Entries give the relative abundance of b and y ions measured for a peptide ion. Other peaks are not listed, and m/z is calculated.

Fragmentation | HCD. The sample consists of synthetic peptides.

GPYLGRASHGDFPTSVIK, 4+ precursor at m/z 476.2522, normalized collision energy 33
147.11 / 66 <y1>
155.08 / 54 <b2>
180.14 / 1 <y3^2+>
223.65 / 1 <y4^2+>
260.20 / 56 <y2>
313.83 / 3 <b9^3+>
318.14 / 26 <b3>
322.70 / 42 <y6^2+>
359.27 / 10 <y3>
371.18 / 14 <b11^3+>
396.24 / 3 <y7^2+>
431.23 / 6 <b4>
446.30 / 40 <y4>
470.24 / 12 <b9^2+>
472.25 / 3 <y13^3+>
491.26 / 6 <y14^3+>
498.75 / 6 <b10^2+>
528.95 / 17 <y15^3+>
547.34 / 47 <y5>
550.79 / 3 <y10^2+>
556.27 / 100 <b11^2+>
583.31 / 55 <y16^3+>
629.80 / 54 <b12^2+>
644.40 / 82 <y6>
678.33 / 10 <b13^2+>
715.39 / 4 <b7>
728.85 / 4 <b14^2+>
736.39 / 26 <y14^2+>
791.47 / 15 <y7>
792.93 / 13 <y15^2+>
802.42 / 7 <b8>
906.49 / 4 <y8>
939.48 / 4 <b9>
963.51 / 15 <y9>
1111.53 / 5 <b11>
1258.60 / 3 <b12>

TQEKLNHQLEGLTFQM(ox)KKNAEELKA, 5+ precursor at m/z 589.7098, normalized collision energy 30
218.15 / 35 <y2>
230.11 / 59 <b2>
331.23 / 27 <y3>
359.16 / 15 <b3>
393.21 / 4 <y10^3+>
426.22 / 16 <b7^2+>
426.89 / 3 <b11^3+>
435.90 / 4 <y11^3+>
460.28 / 15 <y4>
484.92 / 17 <y12^3+>
487.25 / 5 <b4>
490.25 / 50 <b8^2+>
498.26 / 11 <b13^3+>
515.80 / 11 <y9^2+>
518.60 / 17 <y13^3+>
546.79 / 19 <b9^2+>
547.29 / 11 <b14^3+>
556.30 / 4 <y14^3+>
575.31 / 20 <y15^3+>
589.32 / 100 <y10^2+>
589.32 / 100 <y5>
611.31 / 22 <b10^2+>
618.32 / 17 <y16^3+>
639.83 / 97 <b11^2+>
653.35 / 33 <y11^2+>
656.02 / 18 <y17^3+>
660.36 / 13 <y6>
696.37 / 48 <b12^2+>
714.38 / 8 <b6>
724.38 / 10 <b18^3+>
726.88 / 51 <y12^2+>
744.39 / 6 <y19^3+>
746.89 / 33 <b13^2+>
774.40 / 20 <y7>
777.40 / 45 <y13^2+>
820.43 / 7 <b14^2+>
851.44 / 17 <b7>
862.46 / 28 <y15^2+>
902.49 / 8 <y8>
926.98 / 11 <y16^2+>

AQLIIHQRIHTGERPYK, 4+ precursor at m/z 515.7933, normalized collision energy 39
147.11 / 15 <y1>
200.10 / 57 <b2>
310.18 / 4 <y2>
313.19 / 10 <b3>
407.23 / 12 <y3>
425.72 / 5 <y7^2+>
507.94 / 52 <y12^3+>
545.63 / 17 <y13^3+>
563.33 / 7 <y4>
583.33 / 11 <y14^3+>
584.33 / 2 <b15^3+>
621.02 / 7 <y15^3+>
628.85 / 29 <y10^2+>
692.37 / 3 <y5>
692.88 / 61 <y11^2+>
749.39 / 18 <y6>
761.41 / 100 <y12^2+>
817.95 / 69 <y13^2+>
850.44 / 23 <y7>
874.49 / 10 <y14^2+>
987.50 / 10 <y8>
1100.58 / 6 <y9>

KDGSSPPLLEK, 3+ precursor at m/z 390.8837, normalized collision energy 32
147.11 / 81 <y1>
244.13 / 18 <b2>
276.16 / 45 <y2>
300.19 / 6 <y5^2+>
348.72 / 19 <y6^2+>
388.18 / 10 <b4>
389.24 / 58 <y3>
475.21 / 86 <b5>
502.32 / 34 <y4>
572.27 / 8 <b6>
599.38 / 100 <y5>
696.43 / 15 <y6>

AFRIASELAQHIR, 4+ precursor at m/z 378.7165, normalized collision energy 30
175.12 / 56 <y1>
188.11 / 9 <b3^2+>
213.13 / 18 <y3^2+>
219.11 / 5 <b2>
277.16 / 6 <y4^2+>
288.20 / 42 <y2>
312.68 / 38 <y5^2+>
369.22 / 28 <y6^2+>
375.21 / 48 <b3>
425.26 / 72 <y3>
431.92 / 5 <y11^3+>
477.26 / 13 <y8^2+>
480.94 / 13 <y12^3+>
488.30 / 24 <b4>
553.32 / 80 <y4>
559.34 / 15 <b5>
624.36 / 100 <y5>
646.37 / 5 <b6>
669.37 / 7 <b12^2+>
737.44 / 35 <y6>
775.41 / 6 <b7>
888.49 / 6 <b8>